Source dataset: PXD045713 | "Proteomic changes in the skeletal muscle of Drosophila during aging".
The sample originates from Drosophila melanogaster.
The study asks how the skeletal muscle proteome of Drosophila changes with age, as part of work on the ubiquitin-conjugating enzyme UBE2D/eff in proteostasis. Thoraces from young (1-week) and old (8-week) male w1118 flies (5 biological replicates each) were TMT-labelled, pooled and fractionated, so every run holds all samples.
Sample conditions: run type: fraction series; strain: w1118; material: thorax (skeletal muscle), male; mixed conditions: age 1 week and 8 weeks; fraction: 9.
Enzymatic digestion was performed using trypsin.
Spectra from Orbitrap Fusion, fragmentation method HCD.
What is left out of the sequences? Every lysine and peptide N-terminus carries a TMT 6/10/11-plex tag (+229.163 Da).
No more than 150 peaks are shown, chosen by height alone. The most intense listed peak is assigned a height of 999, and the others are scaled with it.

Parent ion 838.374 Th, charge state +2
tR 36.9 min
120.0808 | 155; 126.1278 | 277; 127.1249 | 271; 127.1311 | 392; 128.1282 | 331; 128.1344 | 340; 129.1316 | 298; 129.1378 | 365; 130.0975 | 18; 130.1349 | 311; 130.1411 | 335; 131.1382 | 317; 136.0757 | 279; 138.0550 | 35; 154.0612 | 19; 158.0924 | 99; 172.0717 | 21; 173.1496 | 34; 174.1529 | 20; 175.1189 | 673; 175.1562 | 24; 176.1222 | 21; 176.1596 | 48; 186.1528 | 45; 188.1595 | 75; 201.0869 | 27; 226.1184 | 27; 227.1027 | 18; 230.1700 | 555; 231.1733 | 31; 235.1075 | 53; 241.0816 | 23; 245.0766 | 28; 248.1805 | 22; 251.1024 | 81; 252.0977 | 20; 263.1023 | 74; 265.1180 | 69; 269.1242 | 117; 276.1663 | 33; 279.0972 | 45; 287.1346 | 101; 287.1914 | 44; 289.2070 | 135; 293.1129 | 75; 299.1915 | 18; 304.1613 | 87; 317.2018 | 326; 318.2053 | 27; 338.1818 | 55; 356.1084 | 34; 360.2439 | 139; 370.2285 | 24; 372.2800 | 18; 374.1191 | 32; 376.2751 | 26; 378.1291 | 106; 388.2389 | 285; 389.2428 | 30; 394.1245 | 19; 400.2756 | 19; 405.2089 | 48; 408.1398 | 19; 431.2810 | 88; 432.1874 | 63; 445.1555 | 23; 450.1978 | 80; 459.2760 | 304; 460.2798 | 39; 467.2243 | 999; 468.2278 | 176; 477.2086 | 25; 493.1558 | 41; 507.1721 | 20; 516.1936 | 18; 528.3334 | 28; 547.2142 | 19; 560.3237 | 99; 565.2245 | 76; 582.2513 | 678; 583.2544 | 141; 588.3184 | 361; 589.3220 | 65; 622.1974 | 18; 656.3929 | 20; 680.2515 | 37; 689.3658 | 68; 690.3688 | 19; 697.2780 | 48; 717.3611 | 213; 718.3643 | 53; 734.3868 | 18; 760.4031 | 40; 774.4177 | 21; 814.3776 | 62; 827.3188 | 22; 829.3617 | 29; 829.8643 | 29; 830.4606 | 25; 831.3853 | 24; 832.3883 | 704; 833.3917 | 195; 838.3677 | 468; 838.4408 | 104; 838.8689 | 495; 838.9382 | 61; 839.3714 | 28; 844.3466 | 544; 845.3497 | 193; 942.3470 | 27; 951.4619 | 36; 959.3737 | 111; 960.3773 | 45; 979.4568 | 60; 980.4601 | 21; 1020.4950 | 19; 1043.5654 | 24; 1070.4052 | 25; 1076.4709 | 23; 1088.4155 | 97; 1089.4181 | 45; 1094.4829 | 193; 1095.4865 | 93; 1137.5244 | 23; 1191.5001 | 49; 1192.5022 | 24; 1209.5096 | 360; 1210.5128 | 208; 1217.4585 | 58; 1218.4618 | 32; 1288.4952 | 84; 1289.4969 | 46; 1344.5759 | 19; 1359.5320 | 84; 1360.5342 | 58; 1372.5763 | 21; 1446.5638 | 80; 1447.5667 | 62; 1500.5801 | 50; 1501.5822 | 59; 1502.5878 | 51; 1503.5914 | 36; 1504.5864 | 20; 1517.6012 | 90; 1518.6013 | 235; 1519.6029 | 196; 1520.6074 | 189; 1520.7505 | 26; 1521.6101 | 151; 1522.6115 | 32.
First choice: SAAEEDFDDYER (0.90)
Theoretical neutral mass: 1674.7212 Da
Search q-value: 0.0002
Source protein: Secretory 16, isoform I (Sec16, X2JEM2)
Residues: 870-881
Protein's organism: Drosophila melanogaster
Residues whose order the peaks leave open: none
Marked peaks:
y1+ +R	175.1189
y2+ +E	304.1613
y3+ +Y	467.2243
y4+ +D	582.2513
y5+ +D	697.2780
y6+ +F	844.3466
y7+ +D	959.3737
y8+ +E	1088.4155
y9+ +E	1217.4585
y10+ +A	1288.4952
y11+ +A	1359.5320
b1+ +S	317.2018
b2+ +A	388.2389
b3+ +A	459.2760
b4+ +E	588.3184
b5+ +E	717.3611
b6+ +D	832.3883
b7+ +F	979.4568
b8+ +D	1094.4829
b9+ +D	1209.5096
b10+ +Y	1372.5763
y1-NH3+	158.0924
y2-NH3+	287.1346
y3-NH3+	450.1978
y4-NH3+	565.2245
y5-NH3+	680.2515
y6-NH3+	827.3188
y7-NH3+	942.3470
y8-H2O+	1070.4052
b2-H2O+	370.2285
b6-H2O+	814.3776
b8-H2O+	1076.4709
b9-H2O+	1191.5001
a1+	289.2070
a2+	360.2439
a3+	431.2810
a4+	560.3237
a5+	689.3658
a7+	951.4619
a10+	1344.5759
precursor-H2O++	829.3617
precursor++	838.3677
int. AE	201.0869
int. DF-CO	235.1075
int. ED	245.0766
int. DY-CO	251.1024
int. DF	263.1023
int. YE-CO	265.1180
int. DY	279.0972
int. YE	293.1129
int. EED-H2O	356.1084
int. EED	374.1191
int. DFD	378.1291
int. DDY	394.1245
int. DYE	408.1398
int. AEED	445.1555
int. DFDD	493.1558
int. EDFD	507.1721
imm. F	120.0808
imm. Y	136.0757
whole tag	230.1700
reporter ion	126.1278
reporter ion	127.1249
reporter ion	127.1311
reporter ion	128.1282
reporter ion	128.1344
reporter ion	129.1316
reporter ion	129.1378
reporter ion	130.1349
reporter ion	130.1411
reporter ion	131.1382
y1+ isotope	176.1222
whole tag isotope	231.1733
b1+ isotope	318.2053
b2+ isotope	389.2428
b3+ isotope	460.2798
y3+ isotope	468.2278
y4+ isotope	583.2544
b4+ isotope	589.3220
a5+ isotope	690.3688
b5+ isotope	718.3643
precursor-H2O++ isotope	829.8643
b6+ isotope	833.3917
precursor++ isotope	838.8689
precursor++ 2nd isotope	839.3714
y6+ isotope	845.3497
y7+ isotope	960.3773
b7+ isotope	980.4601
y8+ isotope	1089.4181
b8+ isotope	1095.4865
b9-H2O+ isotope	1192.5022
b9+ isotope	1210.5128
y9+ isotope	1218.4618
y10+ isotope	1289.4969
y11+ isotope	1360.5342